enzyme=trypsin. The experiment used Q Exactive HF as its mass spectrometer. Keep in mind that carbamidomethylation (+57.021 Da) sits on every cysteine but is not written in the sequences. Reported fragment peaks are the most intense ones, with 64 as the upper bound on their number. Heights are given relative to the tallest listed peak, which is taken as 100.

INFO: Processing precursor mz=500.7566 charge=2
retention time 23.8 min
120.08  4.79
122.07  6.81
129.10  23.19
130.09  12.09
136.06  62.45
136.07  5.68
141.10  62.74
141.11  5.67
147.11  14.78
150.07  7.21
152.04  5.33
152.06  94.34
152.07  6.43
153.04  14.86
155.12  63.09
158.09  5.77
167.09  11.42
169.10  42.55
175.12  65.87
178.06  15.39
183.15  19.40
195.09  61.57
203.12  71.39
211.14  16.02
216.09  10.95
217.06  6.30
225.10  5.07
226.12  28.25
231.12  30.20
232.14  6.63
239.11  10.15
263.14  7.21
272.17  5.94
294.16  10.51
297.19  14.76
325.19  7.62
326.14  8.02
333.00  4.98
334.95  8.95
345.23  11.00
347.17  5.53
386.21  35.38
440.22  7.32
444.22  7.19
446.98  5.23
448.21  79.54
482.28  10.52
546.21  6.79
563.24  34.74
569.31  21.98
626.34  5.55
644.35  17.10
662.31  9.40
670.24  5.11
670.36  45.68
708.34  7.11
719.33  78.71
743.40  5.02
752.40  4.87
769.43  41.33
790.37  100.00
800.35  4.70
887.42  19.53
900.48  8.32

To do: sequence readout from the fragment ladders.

From precursor m/z 500.7566 and charge 2+, the neutral mass comes to 999.499 Da.

The y series goes from the C-terminus, and its starting value is water plus a proton (19.018):
y1 175.12: +156.10 = R
y3 347.17: +172.05 = a gap consistent with D + G
y4 448.21: +101.04 = T
y5 563.24: +115.03 = D
y6 662.31: +99.07 = V
y7 719.33: +57.02 = G
y8 790.37: +71.04 = A
y9 887.42: +97.05 = P
The last y ion falls 113.09 short of MH+, which corresponds to L/I

That gives LPAGVDT[gap 172.05]R; these steps do not settle the rest. L stands for leucine or isoleucine, which have the same mass.

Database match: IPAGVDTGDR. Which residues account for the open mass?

Gap 172.05 -> GD (172.048)
Peptide mass: 999.499 Da (calculated).

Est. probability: 99%
Ion assignments:
158.09  y_1-NH3
175.12  y_1
183.15  a_2
211.14  b_2
226.12  internal-PAG
325.19  internal-PAGV
347.17  y_3
444.22  y_9^2
448.21  y_4
546.21  y_5-NH3
563.24  y_5
662.31  y_6
719.33  y_7
790.37  y_8
887.42  y_9
Probable second peptide in the scan: VMVLGGGPNR, 2+, precursor 500.27. Ions: b_2 231.12, y_3 386.21, y_7 670.36, y_8 769.43, y_9 900.48